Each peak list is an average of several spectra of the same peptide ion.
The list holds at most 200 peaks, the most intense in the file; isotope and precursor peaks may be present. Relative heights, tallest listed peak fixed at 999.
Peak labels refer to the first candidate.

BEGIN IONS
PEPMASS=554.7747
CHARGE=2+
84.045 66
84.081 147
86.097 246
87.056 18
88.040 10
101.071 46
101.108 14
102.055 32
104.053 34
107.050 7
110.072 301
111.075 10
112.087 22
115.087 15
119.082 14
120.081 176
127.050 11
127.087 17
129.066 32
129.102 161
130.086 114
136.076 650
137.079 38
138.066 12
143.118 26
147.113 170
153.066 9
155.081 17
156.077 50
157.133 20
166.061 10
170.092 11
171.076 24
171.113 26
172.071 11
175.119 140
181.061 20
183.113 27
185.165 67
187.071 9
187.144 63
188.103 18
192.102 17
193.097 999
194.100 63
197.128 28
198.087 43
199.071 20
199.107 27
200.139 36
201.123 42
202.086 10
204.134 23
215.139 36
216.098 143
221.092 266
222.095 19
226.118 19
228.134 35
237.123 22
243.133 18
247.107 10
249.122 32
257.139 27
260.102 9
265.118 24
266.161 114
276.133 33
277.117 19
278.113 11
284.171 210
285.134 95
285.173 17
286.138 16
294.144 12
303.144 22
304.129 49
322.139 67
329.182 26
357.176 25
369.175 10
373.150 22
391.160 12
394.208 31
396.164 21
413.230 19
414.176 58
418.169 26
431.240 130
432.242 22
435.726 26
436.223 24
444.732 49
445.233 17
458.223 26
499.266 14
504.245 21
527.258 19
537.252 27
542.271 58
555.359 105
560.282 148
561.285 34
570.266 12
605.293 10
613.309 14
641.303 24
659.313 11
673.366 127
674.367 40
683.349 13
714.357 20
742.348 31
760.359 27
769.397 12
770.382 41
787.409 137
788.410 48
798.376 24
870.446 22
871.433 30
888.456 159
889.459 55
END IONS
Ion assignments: a_2 at 193.10, immonium Y at 136.08, immonium H at 110.07, b_2 at 221.09, immonium L/I at 86.10, y_2 at 284.17, immonium F at 120.08, y_1 at 147.11, y_1-H2O at 129.10, y_7 at 888.46, y_4 at 560.28, immonium K-NH3 at 84.08, int TN at 216.10, y_6 at 787.41, y_3 at 431.24, y_5 at 673.37, y_1-NH3 at 130.09, y_2-H2O at 266.16, int FH at 285.13, b_3 at 322.14, immonium E-H2O at 84.05, a_2 M+1 at 194.10, y_4-H2O at 542.27, int EFH at 414.18, y_7 M+1 at 889.46, y_7++ at 444.73, b_3-H2O at 304.13, y_6 M+1 at 788.41, int TN-H2O at 198.09, y_6-NH3 at 770.38, y_5 M+1 at 674.37, immonium Y M+1 at 137.08, int NI-CO at 200.14, int IE-CO at 215.14, int NI at 228.13, y_4 M+1 at 561.29, immonium E at 102.06, int EF-CO at 249.12, y_6++ at 394.21, y_7-NH3 at 871.43, int FH-CO at 257.14, int TNI at 329.18, b_4-H2O at 418.17, int TNIE at 458.22, y_7-H2O++ at 435.73, int NIE at 357.18, y_7-H2O++ M+1 at 436.22, int YT at 265.12, int YT-CO at 237.12, y_3 M+1 at 432.24, y_7-H2O at 870.45, int EFH-H2O at 396.16, int NIEF at 504.25, y_3-H2O at 413.23, int EF at 277.12, b_2 M+1 at 222.10, int IEFH at 527.26, int IE at 243.13, immonium N at 87.06, int TN-CO at 188.10, y_2 M+1 at 285.17, y_7++ M+1 at 445.23, int FH M+1 at 286.14, immonium K at 101.11, y_6-H2O at 769.40, a_3 at 294.14, immonium H M+1 at 111.08, int YT-H2O at 247.11
Peptide: GYTNIEFHK, probability 99%
Modified residues: none
Calculated monoisotopic mass: 1107.5349 Da
Intensity explained: 81%
Protein match: D-3-phosphoglycerate dehydrogenase (serA, P0A9T0)
Protein positions: 31-39
Protein's organism: Escherichia coli

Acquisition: Taxonomy: Escherichia coli. Fragmented by HCD.